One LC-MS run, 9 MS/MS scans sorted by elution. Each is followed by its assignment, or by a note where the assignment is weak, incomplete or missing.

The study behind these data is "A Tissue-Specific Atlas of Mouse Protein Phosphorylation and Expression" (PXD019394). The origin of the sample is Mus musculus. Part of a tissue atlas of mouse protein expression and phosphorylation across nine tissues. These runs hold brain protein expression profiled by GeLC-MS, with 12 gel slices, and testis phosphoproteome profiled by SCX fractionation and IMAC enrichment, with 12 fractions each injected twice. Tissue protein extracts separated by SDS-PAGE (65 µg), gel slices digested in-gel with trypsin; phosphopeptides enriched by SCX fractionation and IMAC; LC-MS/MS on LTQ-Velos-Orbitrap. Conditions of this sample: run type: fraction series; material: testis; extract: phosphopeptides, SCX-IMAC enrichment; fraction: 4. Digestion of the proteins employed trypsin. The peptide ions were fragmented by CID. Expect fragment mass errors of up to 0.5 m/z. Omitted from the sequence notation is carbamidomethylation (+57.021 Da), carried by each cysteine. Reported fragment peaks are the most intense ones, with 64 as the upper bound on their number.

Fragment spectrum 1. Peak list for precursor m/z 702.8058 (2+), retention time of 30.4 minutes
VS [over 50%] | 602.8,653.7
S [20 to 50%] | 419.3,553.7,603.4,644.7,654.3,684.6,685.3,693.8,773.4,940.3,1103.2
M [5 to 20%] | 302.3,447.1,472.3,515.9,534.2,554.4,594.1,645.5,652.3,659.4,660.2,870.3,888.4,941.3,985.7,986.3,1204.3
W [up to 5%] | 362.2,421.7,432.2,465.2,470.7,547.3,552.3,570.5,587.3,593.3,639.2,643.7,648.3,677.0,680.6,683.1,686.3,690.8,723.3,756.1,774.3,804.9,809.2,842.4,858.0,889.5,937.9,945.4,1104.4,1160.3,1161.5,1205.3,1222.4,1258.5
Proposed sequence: SITYS(ph)PEQGSQK (prob. 99%)
Molecular formula: C56H90N15O25P | Mass error: +0.0 ppm | Bonds covered: 8 of 11 | From protein: Testis expressed gene 16 (Tex16, F6Z198) | Neutral mass: 1403.597 Da
Peaks accounted for: 302.3 b3, 362.2 y3, 419.3 y4, 421.7 y8-H3PO4++, 447.1 b4-H2O, 465.2 b4, 470.7 y8++, 534.2 b5-H3PO4, 547.3 y5, 552.3 y9++, 553.7 y10-H3PO4++, 602.8 y10++, 653.7 p-H3PO4++, 693.8 p-H2O++, 773.4 y7, 774.3 y7 iso1, 842.4 y8-H3PO4, 888.4 b8-H3PO4, 889.5 b8-H3PO4 iso1, 940.3 y8, 941.3 y8 iso1, 945.4 b9-H3PO4, 986.3 b8, 1103.2 y9, 1204.3 y10, 1205.3 y10 iso1, 1258.5 b11

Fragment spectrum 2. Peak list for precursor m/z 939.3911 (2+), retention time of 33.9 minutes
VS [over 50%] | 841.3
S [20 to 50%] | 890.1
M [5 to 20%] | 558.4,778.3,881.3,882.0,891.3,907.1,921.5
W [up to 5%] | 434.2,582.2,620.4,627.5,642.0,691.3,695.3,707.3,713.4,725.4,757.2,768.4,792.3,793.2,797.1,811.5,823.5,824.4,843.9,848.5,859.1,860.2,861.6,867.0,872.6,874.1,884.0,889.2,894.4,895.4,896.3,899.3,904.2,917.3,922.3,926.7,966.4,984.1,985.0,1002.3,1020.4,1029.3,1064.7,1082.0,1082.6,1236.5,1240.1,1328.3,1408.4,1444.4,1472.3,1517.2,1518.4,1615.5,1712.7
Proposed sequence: GTNS(ph)SDSEELSAGESVTK (prob. 40%); GTNSS(ph)DSEELSAGESVTK (prob. 35%); GTNSSDS(ph)EELSAGESVTK (prob. 10%)
From protein: AT-rich interactive domain-containing protein 4B (Arid4b, A2CG63) | Neutral mass: 1876.768 Da
Peaks accounted for under the best match: 434.2 y4, 620.4 y6, 691.3 y7, 778.3 y8, 841.3 b8-NH3, 889.2 b9-H3PO4, 890.1 p-H3PO4++, 1002.3 b10-H3PO4, 1020.4 y10, 1236.5 y12, 1444.4 b14

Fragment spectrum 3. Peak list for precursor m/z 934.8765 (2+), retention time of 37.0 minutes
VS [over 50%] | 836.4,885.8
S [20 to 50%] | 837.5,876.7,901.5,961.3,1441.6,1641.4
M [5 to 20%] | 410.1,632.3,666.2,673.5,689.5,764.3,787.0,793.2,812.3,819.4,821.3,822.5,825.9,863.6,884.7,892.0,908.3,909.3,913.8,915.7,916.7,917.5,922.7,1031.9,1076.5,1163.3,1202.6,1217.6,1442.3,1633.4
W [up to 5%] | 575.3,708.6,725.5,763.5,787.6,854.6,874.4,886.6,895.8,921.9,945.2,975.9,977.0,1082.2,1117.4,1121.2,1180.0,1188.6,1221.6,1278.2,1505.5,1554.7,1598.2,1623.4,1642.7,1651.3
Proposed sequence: NISIYDSDSSGS(ph)DTEAK (prob. 65%); NISIYDSDSSGSDT(ph)EAK (prob. 20%); NISIYDSDSS(ph)GSDTEAK (prob. 10%)
From protein: Phosducin-like protein 2 (Pdcl2, Q78Y63) | Neutral mass: 1867.738 Da
Peaks accounted for under the best match: 410.1 b4-H2O, 632.3 y6-H3PO4, 689.5 y7-H3PO4 or b6-NH3, 787.0 y7, 793.2 b7, 812.3 y15-H2O++, 821.3 y15++, 874.4 y8, 885.8 p-H3PO4++, 908.3 b8, 909.3 b8 iso1, 961.3 y9, 1076.5 y10, 1082.2 b10, 1163.3 y11, 1441.6 y13, 1505.5 b14-NH3, 1554.7 y14, 1641.4 y15, 1651.3 b15

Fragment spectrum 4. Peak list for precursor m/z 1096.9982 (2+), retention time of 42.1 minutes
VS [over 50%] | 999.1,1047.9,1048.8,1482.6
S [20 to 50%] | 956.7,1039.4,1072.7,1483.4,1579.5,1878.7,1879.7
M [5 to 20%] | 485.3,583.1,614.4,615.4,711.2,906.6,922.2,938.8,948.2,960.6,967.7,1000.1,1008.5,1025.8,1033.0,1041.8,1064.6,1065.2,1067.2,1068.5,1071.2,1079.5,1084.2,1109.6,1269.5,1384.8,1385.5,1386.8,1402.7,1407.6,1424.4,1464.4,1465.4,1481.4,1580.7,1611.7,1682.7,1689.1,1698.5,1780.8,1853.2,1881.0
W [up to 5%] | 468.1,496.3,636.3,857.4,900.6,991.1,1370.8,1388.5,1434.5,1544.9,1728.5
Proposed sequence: S(ph)NTISKPYIS(ph)NTLPSDAPK (prob. 55%); S(ph)NTISKPYISNT(ph)LPSDAPK (prob. 30%); SNT(ph)ISKPYIS(ph)NTLPSDAPK (prob. 5%)
From protein: Cordon-bleu protein-like 1 (Cobll1, Q3UMF0) | Neutral mass: 2191.982 Da
Peaks accounted for under the best match: 468.1 a4, 583.1 b5, 711.2 b6, 956.7 y17++, 1047.9 p-H3PO4++, 1385.5 y12, 1464.4 y13-H2O, 1482.6 y13, 1483.4 y13 iso1, 1579.5 b13, 1580.7 b13 iso1, 1780.8 b16-H3PO4, 1878.7 b16, 1879.7 b16 iso1

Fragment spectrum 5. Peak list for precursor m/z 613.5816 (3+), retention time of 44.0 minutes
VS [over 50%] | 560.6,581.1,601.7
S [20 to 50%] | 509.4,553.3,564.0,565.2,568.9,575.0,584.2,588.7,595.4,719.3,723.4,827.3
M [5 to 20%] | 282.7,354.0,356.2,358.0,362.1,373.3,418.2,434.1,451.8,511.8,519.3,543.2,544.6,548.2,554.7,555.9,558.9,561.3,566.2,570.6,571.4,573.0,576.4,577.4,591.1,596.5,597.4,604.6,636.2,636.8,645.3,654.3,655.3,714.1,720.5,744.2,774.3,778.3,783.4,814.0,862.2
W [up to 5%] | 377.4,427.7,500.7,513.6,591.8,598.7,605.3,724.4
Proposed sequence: GQS(ph)PRIS(ph)ETSAMCVR (prob. 75%); GQS(ph)PRISET(ph)SAMCVR (prob. 25%)
From protein: Synaptonemal complex protein 2 (Sycp2, Q9CUU3) | Neutral mass: 1837.723 Da
Peaks accounted for under the best match: 434.1 y3, 511.8 y9-H3PO4++, 548.2 y4-NH3, 553.3 b10-H3PO4++, 558.9 b9++, 560.6 y9++, 565.2 y4, 566.2 y4 iso1, 581.1 p-H3PO4+++, 588.7 b11-H3PO4++ or y14-H2O+++, 636.2 y5, 654.3 b12-H3PO4++, 719.3 b6, 720.5 b6 iso1, 723.4 y6, 724.4 y6 iso1, 744.2 y12++, 778.3 y13-H3PO4++, 783.4 b13++, 827.3 y13++

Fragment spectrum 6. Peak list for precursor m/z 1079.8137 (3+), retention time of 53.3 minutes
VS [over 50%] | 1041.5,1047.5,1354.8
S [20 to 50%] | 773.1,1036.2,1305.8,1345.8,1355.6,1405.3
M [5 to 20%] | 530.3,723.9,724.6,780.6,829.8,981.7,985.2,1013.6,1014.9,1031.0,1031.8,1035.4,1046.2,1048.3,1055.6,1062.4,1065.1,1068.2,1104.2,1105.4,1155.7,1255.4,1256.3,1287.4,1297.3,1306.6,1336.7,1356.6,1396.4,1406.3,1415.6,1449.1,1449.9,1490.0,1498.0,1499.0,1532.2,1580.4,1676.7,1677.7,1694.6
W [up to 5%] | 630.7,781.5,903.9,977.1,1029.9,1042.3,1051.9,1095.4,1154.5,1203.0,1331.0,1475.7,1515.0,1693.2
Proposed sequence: NQGETPTSDTPGTFFLPAS(ph)LSANNT(ph)PTRR (prob. 25%); NQGETPTSDTPGTFFLPASLS(ph)ANNT(ph)PTRR (prob. 25%); NQGETPTSDTPGTFFLPAS(ph)LS(ph)ANNTPTRR (prob. 15%); NQGETPTSDTPGTFFLPASLSANNT(ph)PT(ph)RR (prob. 10%)
Neutral mass: 3236.419 Da
Peaks accounted for under the best match: 530.3 b5, 723.9 y13-H3PO4++, 773.1 y13++, 780.6 y14-H3PO4++, 829.8 y14++, 1014.9 b19++, 1047.5 p-H3PO4+++, 1055.6 y18++, 1062.4 b20-H2O++, 1104.2 y19++, 1154.5 y20++, 1297.3 y23-H2O++, 1305.8 y24-H3PO4++ or y23++, 1354.8 y24++ or b26-H3PO4++, 1405.3 y25++ or b27-H3PO4++, 1415.6 b14-H2O, 1449.1 y27-H3PO4++, 1532.2 b28++

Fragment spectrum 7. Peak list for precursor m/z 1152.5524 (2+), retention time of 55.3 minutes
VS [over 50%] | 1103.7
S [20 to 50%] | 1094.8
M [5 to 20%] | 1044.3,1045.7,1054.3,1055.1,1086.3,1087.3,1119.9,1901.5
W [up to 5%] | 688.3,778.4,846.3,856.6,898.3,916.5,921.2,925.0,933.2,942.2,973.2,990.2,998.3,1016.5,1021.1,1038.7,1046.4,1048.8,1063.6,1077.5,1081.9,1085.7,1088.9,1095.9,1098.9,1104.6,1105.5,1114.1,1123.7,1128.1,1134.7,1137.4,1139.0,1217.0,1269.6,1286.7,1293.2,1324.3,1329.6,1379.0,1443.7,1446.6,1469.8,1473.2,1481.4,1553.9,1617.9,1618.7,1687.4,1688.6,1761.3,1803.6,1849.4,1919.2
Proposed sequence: NLNLVS(ph)STAS(ph)IKDLADVDLR (prob. 35%); NLNLVSS(ph)TAS(ph)IKDLADVDLR (prob. 30%); NLNLVSST(ph)AS(ph)IKDLADVDLR (prob. 15%); NLNLVS(ph)S(ph)TASIKDLADVDLR (prob. 5%)
From protein: Rho GTPase-activating protein 35 (Arhgap35, Q91YM2) | Neutral mass: 2303.090 Da
Peaks accounted for under the best match: 1038.7 y18++, 1044.3 y9, 1046.4 y19-H3PO4++, 1086.3 y19-H2O++, 1103.7 p-H3PO4++, 1324.3 y11, 1687.4 b15, 1688.6 b15 iso1, 1803.6 b17-H3PO4, 1901.5 b17

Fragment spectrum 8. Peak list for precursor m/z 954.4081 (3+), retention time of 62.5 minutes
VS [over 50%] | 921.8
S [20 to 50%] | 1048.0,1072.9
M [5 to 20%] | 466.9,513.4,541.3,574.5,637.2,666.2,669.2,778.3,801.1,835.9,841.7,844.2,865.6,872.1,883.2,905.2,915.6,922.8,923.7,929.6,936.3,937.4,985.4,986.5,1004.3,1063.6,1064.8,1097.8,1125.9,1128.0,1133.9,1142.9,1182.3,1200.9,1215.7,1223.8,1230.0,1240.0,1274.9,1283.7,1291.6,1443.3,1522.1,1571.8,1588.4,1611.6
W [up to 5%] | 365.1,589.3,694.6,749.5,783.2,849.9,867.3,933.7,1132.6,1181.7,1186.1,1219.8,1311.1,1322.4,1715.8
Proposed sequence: S(ph)ESGGLGVSMVEYVLSSS(ph)PGDSCLRK (prob. 30%); SES(ph)GGLGVSMVEYVLSSS(ph)PGDSCLRK (prob. 30%); SES(ph)GGLGVSMVEYVLSS(ph)SPGDSCLRK (prob. 10%); S(ph)ESGGLGVSMVEYVLSS(ph)SPGDSCLRK (prob. 10%)
Neutral mass: 2860.202 Da
Peaks accounted for under the best match: 466.9 y8++, 637.2 y11++, 669.2 b8-H3PO4, 694.6 y13-H3PO4++, 778.3 y6, 921.8 p-H3PO4+++, 985.4 b10, 1048.0 y18++, 1097.8 y19++, 1125.9 y20++, 1133.9 y21-H3PO4++, 1223.8 b23++, 1240.0 y23++

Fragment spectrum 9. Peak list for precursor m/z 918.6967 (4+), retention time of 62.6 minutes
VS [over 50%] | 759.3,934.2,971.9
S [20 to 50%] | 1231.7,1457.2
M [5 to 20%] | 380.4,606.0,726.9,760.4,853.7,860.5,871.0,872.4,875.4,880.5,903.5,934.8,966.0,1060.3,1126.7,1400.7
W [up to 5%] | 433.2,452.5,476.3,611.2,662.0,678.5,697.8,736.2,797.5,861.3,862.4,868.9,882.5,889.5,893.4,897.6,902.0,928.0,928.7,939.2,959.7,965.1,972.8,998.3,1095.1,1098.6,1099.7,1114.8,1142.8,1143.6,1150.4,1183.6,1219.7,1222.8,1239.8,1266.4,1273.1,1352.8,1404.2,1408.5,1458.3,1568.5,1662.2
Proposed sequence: SGSCSS(ph)PQPKPNYPPLS(ph)PPLPLPQLLPSVTEAR (prob. 40%); SGS(ph)CSSPQPKPNYPPLS(ph)PPLPLPQLLPSVTEAR (prob. 10%); SGSCS(ph)SPQPKPNYPPLS(ph)PPLPLPQLLPSVTEAR (prob. 10%); S(ph)GSCSSPQPKPNYPPLS(ph)PPLPLPQLLPSVTEAR (prob. 10%)
Neutral mass: 3670.758 Da
Peaks accounted for under the best match: 380.4 y7++, 476.3 y4, 606.0 y11++, 759.3 y7, 760.4 y7 iso1, 872.4 y8, 889.5 b16++, 998.3 b10-H3PO4, 1126.7 b20++, 1239.8 y23-H3PO4++, 1400.7 b25++, 1408.5 b26-H3PO4++, 1457.2 b26++